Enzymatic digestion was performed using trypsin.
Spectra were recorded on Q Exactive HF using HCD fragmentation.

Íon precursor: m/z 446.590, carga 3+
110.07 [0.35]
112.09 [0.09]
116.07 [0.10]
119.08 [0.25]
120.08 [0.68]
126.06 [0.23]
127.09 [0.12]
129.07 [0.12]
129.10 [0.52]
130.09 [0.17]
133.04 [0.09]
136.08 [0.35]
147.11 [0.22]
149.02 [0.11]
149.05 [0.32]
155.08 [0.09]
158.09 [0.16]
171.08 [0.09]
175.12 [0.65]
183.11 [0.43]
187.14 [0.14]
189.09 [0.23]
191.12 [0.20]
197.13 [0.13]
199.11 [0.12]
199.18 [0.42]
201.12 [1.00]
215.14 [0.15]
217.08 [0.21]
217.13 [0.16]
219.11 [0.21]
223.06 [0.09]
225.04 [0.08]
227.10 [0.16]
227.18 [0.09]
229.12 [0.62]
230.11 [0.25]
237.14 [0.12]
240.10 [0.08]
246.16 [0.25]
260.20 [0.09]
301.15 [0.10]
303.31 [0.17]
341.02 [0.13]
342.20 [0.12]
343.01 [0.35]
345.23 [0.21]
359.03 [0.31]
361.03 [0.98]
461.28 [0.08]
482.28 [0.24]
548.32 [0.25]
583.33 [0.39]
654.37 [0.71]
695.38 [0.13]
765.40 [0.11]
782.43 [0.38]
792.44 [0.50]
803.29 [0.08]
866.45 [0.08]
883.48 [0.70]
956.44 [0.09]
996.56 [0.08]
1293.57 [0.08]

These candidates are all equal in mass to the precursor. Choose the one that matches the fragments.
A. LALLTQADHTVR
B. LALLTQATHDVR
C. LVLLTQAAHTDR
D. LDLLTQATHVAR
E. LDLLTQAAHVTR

It is D, LDLLTQATHVAR.

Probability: 0.99
Fragment assignments: Imm-H (110.07); Imm-R-NH3 (112.09); y1-NH3 (158.09); y1 (175.12); a2 (201.12); b2 (229.12); y2 (246.16); int(TQA) (301.15); b3 (342.20); y3 (345.23); y4 (482.28); y5 (583.33); y6 (654.37); y7-NH3 (765.40); y7 (782.43); y8-NH3 (866.45); y8 (883.48); y9 (996.56)